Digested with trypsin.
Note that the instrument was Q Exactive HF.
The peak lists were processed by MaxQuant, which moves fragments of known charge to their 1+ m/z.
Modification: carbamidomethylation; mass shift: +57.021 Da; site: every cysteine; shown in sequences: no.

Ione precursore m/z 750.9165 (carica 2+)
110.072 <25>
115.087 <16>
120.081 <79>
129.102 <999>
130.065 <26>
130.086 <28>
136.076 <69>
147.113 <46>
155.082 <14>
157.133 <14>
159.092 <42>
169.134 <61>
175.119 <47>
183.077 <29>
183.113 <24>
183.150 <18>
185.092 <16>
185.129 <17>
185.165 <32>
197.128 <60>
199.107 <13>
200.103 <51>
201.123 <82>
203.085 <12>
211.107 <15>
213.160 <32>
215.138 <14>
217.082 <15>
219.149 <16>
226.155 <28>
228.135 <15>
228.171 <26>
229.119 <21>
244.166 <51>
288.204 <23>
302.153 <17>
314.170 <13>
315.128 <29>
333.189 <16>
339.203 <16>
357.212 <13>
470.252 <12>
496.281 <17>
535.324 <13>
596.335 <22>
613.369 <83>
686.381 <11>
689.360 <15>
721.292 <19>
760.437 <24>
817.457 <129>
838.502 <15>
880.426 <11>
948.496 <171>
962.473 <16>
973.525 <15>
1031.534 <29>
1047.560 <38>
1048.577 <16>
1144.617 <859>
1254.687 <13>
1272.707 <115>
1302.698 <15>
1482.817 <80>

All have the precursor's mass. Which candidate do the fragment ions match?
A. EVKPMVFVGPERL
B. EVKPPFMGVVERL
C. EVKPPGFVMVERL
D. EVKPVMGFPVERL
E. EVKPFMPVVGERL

Answer: D, EVKPVMGFPVERL. The counts of b and y ions that match are 7 for A, 6 for B, 6 for C, 10 for D and 6 for E.

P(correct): 99%
Peak annotations: {"120.081": "Imm-F", "169.134": "int(PV-28)", "197.128": "int(PV)", "201.123": "a2", "211.107": "b2-18", "226.155": "int(KP)", "228.171": "int(VK)", "229.119": "b2", "288.204": "y2", "302.153": "int(GFP)", "339.203": "b3-18", "357.212": "b3", "535.324": "b5-18", "596.335": "y5-17", "613.369": "y5", "760.437": "y6", "817.457": "y7", "948.496": "y8", "1047.560": "y9", "1144.617": "y10", "1254.687": "y11-18", "1272.707": "y11"}